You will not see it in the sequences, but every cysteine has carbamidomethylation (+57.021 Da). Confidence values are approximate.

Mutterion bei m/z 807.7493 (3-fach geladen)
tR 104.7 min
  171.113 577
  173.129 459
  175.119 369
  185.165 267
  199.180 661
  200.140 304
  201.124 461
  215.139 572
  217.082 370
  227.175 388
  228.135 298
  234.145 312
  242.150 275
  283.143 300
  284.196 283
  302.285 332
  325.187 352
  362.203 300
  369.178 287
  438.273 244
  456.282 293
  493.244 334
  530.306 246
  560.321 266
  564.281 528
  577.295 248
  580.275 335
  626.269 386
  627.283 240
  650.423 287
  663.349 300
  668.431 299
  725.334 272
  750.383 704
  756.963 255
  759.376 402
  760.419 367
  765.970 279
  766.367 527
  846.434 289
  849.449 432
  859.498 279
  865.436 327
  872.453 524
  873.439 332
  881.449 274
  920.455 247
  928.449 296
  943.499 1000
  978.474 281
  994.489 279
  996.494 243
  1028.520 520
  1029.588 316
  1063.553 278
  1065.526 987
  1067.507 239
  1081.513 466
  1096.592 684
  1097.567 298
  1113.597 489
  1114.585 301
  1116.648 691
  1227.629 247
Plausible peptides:
1. IIGATIVGAGAGDM(ox)ISEVSVAMQSK | 95%
PTMs: oxidation on M14
Theoretical neutral mass: 2420.2291 Da
Mass error: -1.2 ppm
From protein: Mercuric reductase A (Esi_0098_0083, D7G9I3)
Position in protein: 327-351
Taxon: Ectocarpus siliculosus
Measured neutral mass: 2420.226 Da
Peak labels:
| m/z | ion |
|---|---|
| 234.145 | y2 |
| 362.203 | y3 |
| 493.244 | y4 |
| 564.281 | y5 |
| 663.349 | y6 |
| 750.383 | y7 |
| 849.449 | y8 |
| 1065.526 | y10 |
| 227.175 | b2 |
| 284.196 | b3 |
| 456.282 | b5 |
| 668.431 | b7 |
| 1096.592 | b13 |
| 438.273 | b5-18 |
| 650.423 | b7-18 |
| 199.180 | a2 |
| 228.135 | internal-VGA |
| 242.150 | internal-IGA |

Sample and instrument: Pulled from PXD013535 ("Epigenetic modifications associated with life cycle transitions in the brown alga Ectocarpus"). The sample derives from Ectocarpus siliculosus. Conditions of this sample: strain: Ec32; material: histones from isolated nuclei; extract: acid-extracted histones, SDS-PAGE gel band, protease digest. Enzyme: trypsin. Instrument and fragmentation method: Q Exactive HF-X, HCD.